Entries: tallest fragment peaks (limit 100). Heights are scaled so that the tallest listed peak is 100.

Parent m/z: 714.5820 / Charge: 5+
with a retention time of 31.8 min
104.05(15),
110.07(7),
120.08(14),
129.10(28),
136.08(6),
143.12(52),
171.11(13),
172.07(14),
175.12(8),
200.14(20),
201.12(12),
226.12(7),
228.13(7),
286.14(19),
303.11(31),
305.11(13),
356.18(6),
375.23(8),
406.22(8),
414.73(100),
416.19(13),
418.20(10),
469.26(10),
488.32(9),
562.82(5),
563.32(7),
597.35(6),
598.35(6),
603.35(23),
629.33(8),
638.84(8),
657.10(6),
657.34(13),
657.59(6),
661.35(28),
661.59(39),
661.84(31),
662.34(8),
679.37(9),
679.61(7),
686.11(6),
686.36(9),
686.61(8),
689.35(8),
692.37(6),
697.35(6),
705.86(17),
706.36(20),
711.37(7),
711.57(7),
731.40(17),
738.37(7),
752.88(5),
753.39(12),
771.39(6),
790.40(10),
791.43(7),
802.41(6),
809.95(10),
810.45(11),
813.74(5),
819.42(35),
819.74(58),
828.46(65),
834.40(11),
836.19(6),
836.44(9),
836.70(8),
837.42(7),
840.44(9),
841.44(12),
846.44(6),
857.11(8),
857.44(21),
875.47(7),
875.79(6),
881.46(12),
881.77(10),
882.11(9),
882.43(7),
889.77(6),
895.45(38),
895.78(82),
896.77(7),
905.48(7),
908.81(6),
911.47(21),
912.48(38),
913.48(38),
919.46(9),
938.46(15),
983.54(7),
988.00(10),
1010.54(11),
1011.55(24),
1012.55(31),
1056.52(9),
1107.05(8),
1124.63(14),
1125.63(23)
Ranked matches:
#1 NLKAEYDLSNNKNVSFILKTPHDVPQDILSR (99%)
Modifications: none
Formula: C158H254N44O50
Monoisotopic mass: 3567.8685 Da
Error: +1.4 ppm
Bond coverage: 14 of 30
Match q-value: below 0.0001
Source protein: Valine--tRNA ligase (valS, B2UMS7)
Position in protein: 754-784
Measured neutral mass: 3567.874 Da
Residues whose order the peaks leave open: N1-L2, K3-D7, L8-N13, S15-F16, L18-T20, P21-D23, L29-S30
Peak annotations:
- 414.73: y7++
- 828.46: y7
- 603.35: y5
- 200.14: a2
- 731.40: y6
- 120.08: F immonium
- 881.46: b23+++
- 834.40: b7
- 810.45: y7-H2O
- 809.95: y14++
- 488.32: y4
- 919.46: b16++
- 638.84: y11++
- 375.23: y3
- 175.12: y1
- 406.22: y7-NH3++
- 110.07: H immonium
- 837.42: b15-NH3++
- 228.13: b2
- 983.54: y17++
- 802.41: b14++
- 136.08: Y immonium
- 752.88: b13++
Likely co-fragmented peptide: NGMLVAQDFFRK (2+, m/z 713.37): b2 172.07, b3 303.11, b4 416.19, y4 597.35, y6 840.44, y7 911.47, y8 1010.54

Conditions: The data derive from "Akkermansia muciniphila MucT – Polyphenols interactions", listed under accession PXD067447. Biological source: Akkermansia muciniphila ATCC BAA-835. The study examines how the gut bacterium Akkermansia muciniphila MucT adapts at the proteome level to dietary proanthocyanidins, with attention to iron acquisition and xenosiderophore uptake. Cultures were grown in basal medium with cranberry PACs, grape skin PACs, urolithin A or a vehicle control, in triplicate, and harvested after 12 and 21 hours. Sample details: strain: MucT (ATCC BAA-835); material: cells; medium: basal medium; treatment: vehicle control; time: 21 h. Digestion of the proteins employed trypsin. Mass spectrometer Orbitrap Exploris 480, fragmentation HCD.